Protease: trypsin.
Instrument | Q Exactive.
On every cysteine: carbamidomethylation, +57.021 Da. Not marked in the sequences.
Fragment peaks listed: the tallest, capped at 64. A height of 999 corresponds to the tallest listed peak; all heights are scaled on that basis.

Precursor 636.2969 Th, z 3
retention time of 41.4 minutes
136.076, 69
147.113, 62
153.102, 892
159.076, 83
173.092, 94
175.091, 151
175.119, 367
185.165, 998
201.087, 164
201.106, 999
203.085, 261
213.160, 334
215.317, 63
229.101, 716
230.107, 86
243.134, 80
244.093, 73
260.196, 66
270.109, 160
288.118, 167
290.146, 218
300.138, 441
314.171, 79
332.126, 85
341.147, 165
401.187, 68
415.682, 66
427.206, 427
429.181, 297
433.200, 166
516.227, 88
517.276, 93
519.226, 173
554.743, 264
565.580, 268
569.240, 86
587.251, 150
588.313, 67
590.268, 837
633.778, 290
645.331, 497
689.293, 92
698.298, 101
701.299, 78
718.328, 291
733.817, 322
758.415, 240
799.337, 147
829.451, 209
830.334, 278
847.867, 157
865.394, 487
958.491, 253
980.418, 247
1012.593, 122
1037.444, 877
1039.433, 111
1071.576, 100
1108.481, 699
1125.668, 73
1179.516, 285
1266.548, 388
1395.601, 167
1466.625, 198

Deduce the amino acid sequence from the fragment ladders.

In neutral form, the 3+ precursor at m/z 636.2969 has a mass of 1905.869 Da.

y ladder as read from the C-terminus, with water plus a proton (19.018) as the base:
y1 175.119: +156.101 = R
y2 290.146: +115.027 = D
y3 427.206: +137.060 = H
y4 590.268: +163.062 = Y
y5 718.328: +128.060 = Q
y6 865.394: +147.066 = F
y7 980.418: +115.024 = D
y8 1037.444: +57.026 = G
y9 1108.481: +71.037 = A
y10 1179.516: +71.035 = A
y11 1266.548: +87.032 = S
y12 1395.601: +129.053 = E
y13 1466.625: +71.024 = A
From the last y ion up to MH+: 440.25 = an open gap

These steps get as far as [440.25 Da]AESAAGDFQYHDR, leaving the gaps open.

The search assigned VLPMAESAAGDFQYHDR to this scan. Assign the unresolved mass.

440.25 Da is VLPM, whose residues add up to 440.246.
Peptide mass: 1905.868 Da (calculated).

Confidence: high
Ion assignments:
136.076,Imm-Y
159.076,int(SA)
173.092,int(AE-CO)
175.091,int(MA-CO)
175.119,y1
185.165,a2
201.087,int(AE)
201.106,int(PM-CO)
203.085,int(MA)
213.160,b2
229.101,int(PM)
230.107,int(PM) iso1
244.093,int(AGD)
270.109,int(AES-H2O)
288.118,int(AES)
290.146,y2
300.138,int(PMA)
332.126,int(MAE)
427.206,y3
429.181,int(PMAE)
433.200,y6++
519.226,y8++
554.743,y9++
565.580,y15+++
587.251,int(PMAESA)
590.268,y4
633.778,y11++
689.293,y12-H2O++
698.298,y12++
701.299,y5-NH3
718.328,y5
733.817,y13++
799.337,y14++
847.867,y15++
865.394,y6
980.418,y7
1037.444,y8
1108.481,y9
1179.516,y10
1266.548,y11
1395.601,y12
1466.625,y13